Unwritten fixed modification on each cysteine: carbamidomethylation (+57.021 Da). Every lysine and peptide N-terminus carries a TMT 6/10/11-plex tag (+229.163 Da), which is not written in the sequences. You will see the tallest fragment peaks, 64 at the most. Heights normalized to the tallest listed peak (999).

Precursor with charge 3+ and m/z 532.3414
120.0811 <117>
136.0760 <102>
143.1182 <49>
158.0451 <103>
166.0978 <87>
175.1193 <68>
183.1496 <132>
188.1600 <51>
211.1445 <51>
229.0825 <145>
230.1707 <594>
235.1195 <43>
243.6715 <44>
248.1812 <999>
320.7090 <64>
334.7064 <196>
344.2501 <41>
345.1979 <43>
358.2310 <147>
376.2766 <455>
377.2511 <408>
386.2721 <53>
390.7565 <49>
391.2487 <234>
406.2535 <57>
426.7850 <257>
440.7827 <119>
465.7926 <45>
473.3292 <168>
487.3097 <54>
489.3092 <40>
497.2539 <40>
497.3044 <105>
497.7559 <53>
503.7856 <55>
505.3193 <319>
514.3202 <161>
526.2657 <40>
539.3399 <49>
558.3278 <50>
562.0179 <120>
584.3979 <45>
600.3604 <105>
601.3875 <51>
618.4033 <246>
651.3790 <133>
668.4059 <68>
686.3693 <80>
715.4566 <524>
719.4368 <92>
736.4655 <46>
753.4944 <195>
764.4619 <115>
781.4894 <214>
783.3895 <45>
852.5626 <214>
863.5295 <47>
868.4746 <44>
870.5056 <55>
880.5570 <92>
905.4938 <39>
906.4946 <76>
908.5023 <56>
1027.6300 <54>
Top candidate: RQPGLVPLEK
Confidence: very strong
Modified residues: only the fixed ones
Formula: C67[13C]8H129N17[15N]2O18
Calculated mass: 1593.9972 Da
Backbone bonds with an ion: 7 of 9
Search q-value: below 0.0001
Source protein: Nuclear pore complex protein Nup98-Nup96 (Nup98, Q6PFD9)
Order not shown by the fragments: Q2-G4
Assignments: {"230.17": "cleaved tag", "334.71": "b4^2+", "358.23": "y4^2+", "376.28": "y1", "386.27": "b1", "391.25": "b5^2+", "440.78": "b6^2+", "487.31": "y2-H2O", "489.31": "b7^2+", "497.30": "b2-NH3", "505.32": "y2", "618.40": "y3", "651.38": "b4-NH3", "668.41": "b4", "715.46": "y4", "753.49": "a5", "764.46": "b5-NH3", "781.49": "b5", "852.56": "a6", "863.53": "b6-NH3", "880.56": "b6"}

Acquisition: The sample is from Mus musculus. Conditions of this sample: material: spinal cord, Triton X-100 insoluble fraction; extract: 0.5% Triton X-100 insoluble fraction. The proteins were cleaved with trypsin. Instrument: Orbitrap Fusion Lumos.